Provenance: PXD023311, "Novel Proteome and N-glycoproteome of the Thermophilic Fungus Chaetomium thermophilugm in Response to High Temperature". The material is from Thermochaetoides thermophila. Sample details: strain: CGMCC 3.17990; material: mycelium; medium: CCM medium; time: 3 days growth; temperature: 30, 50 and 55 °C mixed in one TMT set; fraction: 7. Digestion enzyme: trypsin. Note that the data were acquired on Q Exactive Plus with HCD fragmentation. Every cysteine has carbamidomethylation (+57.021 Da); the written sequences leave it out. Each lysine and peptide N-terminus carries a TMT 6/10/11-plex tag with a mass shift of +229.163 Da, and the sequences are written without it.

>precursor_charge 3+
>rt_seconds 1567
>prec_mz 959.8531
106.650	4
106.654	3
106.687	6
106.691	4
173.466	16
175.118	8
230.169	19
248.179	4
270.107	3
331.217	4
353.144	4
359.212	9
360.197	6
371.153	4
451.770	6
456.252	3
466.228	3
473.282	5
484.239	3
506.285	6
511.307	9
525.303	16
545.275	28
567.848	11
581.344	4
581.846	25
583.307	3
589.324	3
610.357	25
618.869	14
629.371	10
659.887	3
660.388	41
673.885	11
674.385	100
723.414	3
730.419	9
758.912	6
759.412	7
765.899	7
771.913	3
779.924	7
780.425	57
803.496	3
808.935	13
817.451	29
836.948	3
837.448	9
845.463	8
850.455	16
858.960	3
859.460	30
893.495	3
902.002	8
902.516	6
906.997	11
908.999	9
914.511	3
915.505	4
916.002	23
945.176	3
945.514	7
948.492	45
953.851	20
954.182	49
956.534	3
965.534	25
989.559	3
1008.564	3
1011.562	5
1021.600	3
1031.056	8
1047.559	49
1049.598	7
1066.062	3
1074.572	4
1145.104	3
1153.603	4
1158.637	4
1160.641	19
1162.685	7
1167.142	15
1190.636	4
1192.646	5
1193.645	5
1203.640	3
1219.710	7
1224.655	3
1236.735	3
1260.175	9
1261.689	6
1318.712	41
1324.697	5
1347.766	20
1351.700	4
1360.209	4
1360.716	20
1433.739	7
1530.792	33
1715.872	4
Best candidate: EADKFLGQPDGTIVMSTGVIGQR
Match confidence: 99%
Runners-up: n/a
Theoretical neutral mass: 2876.5472 Da; Mass error: -3.4 ppm; Share of listed intensity explained: 74%; Bond coverage: 21 of 22; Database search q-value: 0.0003; Protein: Arginine biosynthesis bifunctional protein ArgJ, mitochondrial (CTHT_0066530, G0SGJ3); Protein positions: 164-186; Neutral mass: 2876.537 Da; Order not shown by the fragments: G21-Q22
Marked peaks:
y1: 175.118
cleaved tag: 230.169
internal PDG: 270.107
a1: 331.217
b1: 359.212
y3: 360.197
internal PDGT: 371.153
b4^2: 451.770
y4-NH3: 456.252
y4: 473.282
internal PDGTI: 484.239
b5^2: 525.303
b3: 545.275
b6^2: 581.846
internal PDGTIV: 583.307
b7^2: 610.357
y6: 629.371
b8^2: 674.385
y7: 730.419
y15^2: 765.899
b10-NH3^2: 771.913
b10^2: 780.425
b11^2: 808.935
y8: 817.451
b12-H2O^2: 850.455
b12^2: 859.460
b13-H2O^2: 906.997
b13^2: 916.002
y9: 948.492
p-H2O^3: 953.851
p-NH3^3: 954.182
b14-H2O^2: 956.534
b14^2: 965.534
a5: 1021.600
b15^2: 1031.056
y10: 1047.559
b5: 1049.598
b16-NH3^2: 1066.062
b16^2: 1074.572
b18^2: 1153.603
y20-NH3^2: 1158.637
y11: 1160.641
b6: 1162.685
y20^2: 1167.142
b7: 1219.710
y21^2: 1224.655
y22^2: 1260.175
y12: 1261.689
y13: 1318.712
b8: 1347.766
y14: 1433.739
y15: 1530.792
y17: 1715.872